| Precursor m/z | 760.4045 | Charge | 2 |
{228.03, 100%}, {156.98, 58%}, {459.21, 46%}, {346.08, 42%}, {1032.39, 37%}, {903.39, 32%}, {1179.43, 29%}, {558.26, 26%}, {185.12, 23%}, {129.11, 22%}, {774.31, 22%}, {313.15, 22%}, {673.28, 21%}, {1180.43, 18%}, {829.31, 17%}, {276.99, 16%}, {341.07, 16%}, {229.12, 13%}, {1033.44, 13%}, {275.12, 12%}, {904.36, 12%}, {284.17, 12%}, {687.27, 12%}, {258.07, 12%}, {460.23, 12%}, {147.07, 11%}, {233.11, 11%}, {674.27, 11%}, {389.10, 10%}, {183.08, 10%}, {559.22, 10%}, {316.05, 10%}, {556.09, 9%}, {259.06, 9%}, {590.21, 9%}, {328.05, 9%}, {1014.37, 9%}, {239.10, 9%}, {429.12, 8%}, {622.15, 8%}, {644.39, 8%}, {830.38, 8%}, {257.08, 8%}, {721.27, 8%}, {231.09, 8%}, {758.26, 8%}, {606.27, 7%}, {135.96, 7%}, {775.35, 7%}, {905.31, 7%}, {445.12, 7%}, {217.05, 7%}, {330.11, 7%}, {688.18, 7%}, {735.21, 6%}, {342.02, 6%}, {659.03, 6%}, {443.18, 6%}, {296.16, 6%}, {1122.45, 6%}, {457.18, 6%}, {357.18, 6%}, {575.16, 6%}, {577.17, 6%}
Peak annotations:
m/z 147.07: y1 +K
m/z 275.12: y2 +Q
m/z 346.08: y3 +A
m/z 459.21: y4 +L
m/z 558.26: y5 +V
m/z 687.27: y6 +E
m/z 774.31: y7 +S
m/z 903.39: y8 +E
m/z 1032.39: y9 +E
m/z 1179.43: y10 +F
m/z 590.21: y10++
m/z 156.98: b2 +GV
m/z 228.03: b3 +A
m/z 341.07: b4 +L
m/z 257.08: y2-H2O
m/z 258.07: y2-NH3
m/z 328.05: y3-H2O
m/z 443.18: y8-H2O++
m/z 1014.37: y9-H2O
m/z 673.28: y12-H2O++
m/z 313.15: a4
m/z 559.22: y5 isotope
m/z 688.18: y6 isotope
m/z 775.35: y7 isotope
m/z 904.36: y8 isotope
m/z 1033.44: y9 isotope
m/z 1180.43: y10 isotope
Call: GVALFEESEVLAQK (99%)
Modified residues: none | Elemental formula: C68H110N16O23 | Theoretical neutral mass: 1518.7930 Da | Error: +1.0 ppm | Intensity explained: 63% | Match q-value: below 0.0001 | Protein's organism: Trichodesmium erythraeum | Residues the ladder does not order: G1-V2

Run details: Source species: Trichodesmium erythraeum IMS101. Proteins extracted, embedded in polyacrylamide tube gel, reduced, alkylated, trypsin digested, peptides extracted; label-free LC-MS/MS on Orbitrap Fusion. Experimental condition: strain: IMS101. Peptides were generated by digestion with trypsin. Which instrument? Orbitrap Fusion. Low-resolution MS/MS; allow 0.5 m/z on fragment masses.